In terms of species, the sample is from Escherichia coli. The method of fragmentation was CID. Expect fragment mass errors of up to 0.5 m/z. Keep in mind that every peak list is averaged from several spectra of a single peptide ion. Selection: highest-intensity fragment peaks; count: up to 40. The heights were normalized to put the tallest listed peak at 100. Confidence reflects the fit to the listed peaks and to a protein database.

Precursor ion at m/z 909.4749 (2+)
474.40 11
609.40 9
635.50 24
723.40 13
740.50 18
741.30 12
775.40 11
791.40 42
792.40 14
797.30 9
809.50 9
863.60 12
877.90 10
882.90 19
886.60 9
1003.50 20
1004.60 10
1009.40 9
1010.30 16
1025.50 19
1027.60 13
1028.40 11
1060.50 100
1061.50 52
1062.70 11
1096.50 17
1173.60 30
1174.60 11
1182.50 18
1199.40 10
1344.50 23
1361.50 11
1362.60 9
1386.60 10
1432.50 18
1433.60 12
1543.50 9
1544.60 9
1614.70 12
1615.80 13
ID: NSAIASTIGLVDMAAQAGK - almost certain, 99%
Mods: none
Backbone bonds with an ion: 9 of 18
From protein: Glutamate/aspartate import permease protein GltJ (gltJ, P0AER3)
Taxon: Escherichia coli
Residues whose order the peaks leave open: N1-I4, S6-T7, L10-V11, D12-A14, A15-Q16, G18-K19
Peak labels: 474.40 y5; 740.50 b8-H2O; 791.40 y8; 792.40 y8 M+1; 797.30 b9-H2O; 1003.50 y10; 1004.60 y10 M+1; 1009.40 b11-H2O; 1027.60 b11; 1028.40 b11 M+1; 1060.50 y11; 1061.50 y11 M+1; 1173.60 y12; 1174.60 y12 M+1; 1344.50 b14; 1361.50 y14; 1362.60 y14 M+1; 1432.50 y15; 1433.60 y15 M+1; 1543.50 b16; 1544.60 b16 M+1; 1614.70 b17; 1615.80 b17 M+1